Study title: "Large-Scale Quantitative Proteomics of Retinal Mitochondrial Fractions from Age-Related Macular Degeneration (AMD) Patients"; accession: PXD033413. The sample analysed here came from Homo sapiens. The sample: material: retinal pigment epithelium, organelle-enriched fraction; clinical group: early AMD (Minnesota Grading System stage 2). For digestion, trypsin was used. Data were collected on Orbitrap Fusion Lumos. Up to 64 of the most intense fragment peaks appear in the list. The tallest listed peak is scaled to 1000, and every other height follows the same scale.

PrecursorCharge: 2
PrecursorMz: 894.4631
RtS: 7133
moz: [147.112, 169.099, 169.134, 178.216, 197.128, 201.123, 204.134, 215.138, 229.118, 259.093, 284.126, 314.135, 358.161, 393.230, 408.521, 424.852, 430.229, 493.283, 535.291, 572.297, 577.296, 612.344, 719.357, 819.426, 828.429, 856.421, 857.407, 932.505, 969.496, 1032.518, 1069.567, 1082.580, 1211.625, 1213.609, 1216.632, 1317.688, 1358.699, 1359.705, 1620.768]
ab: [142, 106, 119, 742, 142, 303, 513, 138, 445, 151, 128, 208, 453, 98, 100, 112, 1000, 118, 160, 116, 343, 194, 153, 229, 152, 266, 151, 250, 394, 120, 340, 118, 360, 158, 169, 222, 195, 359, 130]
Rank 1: VEELTFHLLEFPEGK
Confidence: 99%
Modified residues: none
Molecular formula: C84H126N18O25
Calculated monoisotopic mass: 1786.9142 Da
Precursor mass error: -1.4 ppm
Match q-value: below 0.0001
Protein: Calcium-independent phospholipase A2-gamma (PNPLA8, Q9NP80)
Location: 383-397
Protein's organism: Homo sapiens
Measured neutral mass: 1786.912 Da
Order not fixed by the main ion series: V1-E2, P12-E13
Peak identities:
y1: 147.112
int(LT-H2O): 197.128
a2: 201.123
y2: 204.134
int(LT): 215.138
b2: 229.118
int(EE): 259.093
int(PEG): 284.126
b3: 358.161
y4: 430.229
y9++: 535.291
b5: 572.297
y5: 577.296
b6: 719.357
y7: 819.426
a7: 828.429
b7: 856.421
y8: 932.505
b8: 969.496
y9: 1069.567
b9: 1082.580
b10: 1211.625
y10: 1216.632
y11: 1317.688
b11: 1358.699